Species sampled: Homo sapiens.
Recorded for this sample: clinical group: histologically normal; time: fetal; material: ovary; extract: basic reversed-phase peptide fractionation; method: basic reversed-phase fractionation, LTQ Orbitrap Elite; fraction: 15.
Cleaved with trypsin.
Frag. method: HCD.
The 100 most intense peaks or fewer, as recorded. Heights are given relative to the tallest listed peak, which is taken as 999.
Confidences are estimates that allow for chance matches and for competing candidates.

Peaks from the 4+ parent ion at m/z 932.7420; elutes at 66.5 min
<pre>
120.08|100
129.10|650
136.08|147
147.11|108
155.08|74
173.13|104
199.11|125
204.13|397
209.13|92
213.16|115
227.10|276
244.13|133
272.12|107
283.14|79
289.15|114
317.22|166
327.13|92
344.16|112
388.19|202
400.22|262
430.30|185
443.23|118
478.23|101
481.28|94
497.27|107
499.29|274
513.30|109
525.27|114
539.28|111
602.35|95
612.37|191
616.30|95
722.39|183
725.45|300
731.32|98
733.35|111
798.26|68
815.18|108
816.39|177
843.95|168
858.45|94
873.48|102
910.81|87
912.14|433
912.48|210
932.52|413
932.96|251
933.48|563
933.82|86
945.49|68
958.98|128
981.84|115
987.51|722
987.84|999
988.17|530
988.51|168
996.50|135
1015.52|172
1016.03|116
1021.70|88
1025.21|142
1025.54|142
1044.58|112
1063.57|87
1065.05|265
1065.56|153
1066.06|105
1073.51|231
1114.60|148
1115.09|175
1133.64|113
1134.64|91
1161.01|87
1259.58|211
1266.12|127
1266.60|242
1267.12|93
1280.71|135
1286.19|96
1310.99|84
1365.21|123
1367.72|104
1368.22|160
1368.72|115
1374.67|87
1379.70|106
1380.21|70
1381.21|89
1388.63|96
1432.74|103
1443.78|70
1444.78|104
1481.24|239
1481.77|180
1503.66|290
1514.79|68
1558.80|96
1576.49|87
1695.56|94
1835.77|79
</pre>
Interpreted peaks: 120.08 imm(F) | 129.10 y(1)-H2O | 136.08 imm(Y) | 147.11 y(1) | 204.13 y(2) | 317.22 y(3) | 400.22 GDKV internal | 430.30 y(4) | 443.23 b(4) | 525.27 b(5)-NH3 | 602.35 y(6) | 722.39 y(12)++ | 843.95 y(14)++ | 873.48 y(8) | 912.14 y(24)+++ | 912.48 y(24)+++ isotope | 958.98 y(16)++ | 987.51 y(26)+++ | 987.84 y(26)+++ isotope | 988.17 y(26)+++ 2nd isotope | 988.51 y(26)+++ 3rd isotope | 1015.52 y(17)++ | 1016.03 y(17)++ isotope | 1025.21 y(27)+++ | 1025.54 y(27)+++ isotope | 1065.05 y(18)++ | 1065.56 y(18)++ isotope | 1066.06 y(18)++ 2nd isotope | 1114.60 y(19)++ | 1115.09 y(19)++ isotope | 1133.64 y(10) | 1134.64 y(10) isotope | 1280.71 y(11) | 1286.19 y(23)++ | 1367.72 y(24)++ | 1368.22 y(24)++ isotope | 1368.72 y(24)++ 2nd isotope | 1443.78 y(12) | 1444.78 y(12) isotope | 1558.80 y(13)
Call: (carb)-VGDKVLLPEYGGTKVVLDDKDYFLFRDGDILGK [85%] or VGDKVLLPEYGGTK(carb)VVLDDKDYFLFRDGDILGK [10%] or VGDK(carb)VLLPEYGGTKVVLDDKDYFLFRDGDILGK [5%]
PTMs: carbamylation on the N-terminus
Calculated mass: 3726.9509 Da
Error: -3.2 ppm
Share of listed intensity explained: 50%
Backbone bonds with an ion: 20 of 32
From protein: 10 kDa heat shock protein, mitochondrial (HSPE1, P61604)
Position in protein: 67-99
Protein's organism: Homo sapiens
Neutral mass: 3726.939 Da